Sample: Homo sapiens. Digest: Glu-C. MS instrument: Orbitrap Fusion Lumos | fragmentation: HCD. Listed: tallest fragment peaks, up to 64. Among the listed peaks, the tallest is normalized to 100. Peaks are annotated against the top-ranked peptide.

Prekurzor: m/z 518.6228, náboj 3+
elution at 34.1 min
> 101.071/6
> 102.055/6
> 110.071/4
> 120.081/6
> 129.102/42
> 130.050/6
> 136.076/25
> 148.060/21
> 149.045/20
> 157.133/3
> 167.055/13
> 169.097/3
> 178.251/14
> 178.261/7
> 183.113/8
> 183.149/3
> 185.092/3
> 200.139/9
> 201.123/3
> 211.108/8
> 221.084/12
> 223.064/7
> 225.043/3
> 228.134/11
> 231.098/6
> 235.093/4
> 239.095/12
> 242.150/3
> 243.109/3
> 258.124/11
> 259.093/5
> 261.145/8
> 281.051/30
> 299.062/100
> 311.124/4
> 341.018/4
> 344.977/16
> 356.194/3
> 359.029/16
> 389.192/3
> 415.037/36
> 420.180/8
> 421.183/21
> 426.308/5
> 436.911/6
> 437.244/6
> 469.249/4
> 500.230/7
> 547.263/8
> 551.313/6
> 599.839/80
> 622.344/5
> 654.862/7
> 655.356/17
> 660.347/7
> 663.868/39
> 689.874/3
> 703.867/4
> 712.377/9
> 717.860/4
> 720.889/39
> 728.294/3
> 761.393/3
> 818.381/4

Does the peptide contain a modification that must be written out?
The answer is no.

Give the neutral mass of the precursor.
Taking the proton mass 1.00728 off the m/z and then multiplying by 3 gives 1552.847 Da.

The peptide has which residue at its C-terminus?
Residue: glutamate (E).

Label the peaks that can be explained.
148.060 -> y(1), 547.263 -> y(4), 660.347 -> y(5), 761.393 -> y(6), 551.313 -> y(9)^2+, 599.839 -> y(10)^2+, 663.868 -> y(11)^2+, 720.889 -> y(12)^2+, 228.134 -> b(2), 356.194 -> b(3), 130.050 -> y(1)-H2O, 654.862 -> y(11)-H2O^2+, 655.356 -> y(11)-NH3^2+, 712.377 -> y(12)-NH3^2+, 211.108 -> b(2)-NH3, 200.139 -> a(2), 101.071 -> imm(Q), 102.055 -> imm(E)

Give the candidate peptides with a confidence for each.
1. LNQPARLTLGRWE: almost certain

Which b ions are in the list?
b2 and b3.

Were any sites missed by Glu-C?
No, none.

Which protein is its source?
Probable ATP-dependent RNA helicase DDX28 (DDX28, Q9NUL7), residues 76 to 88.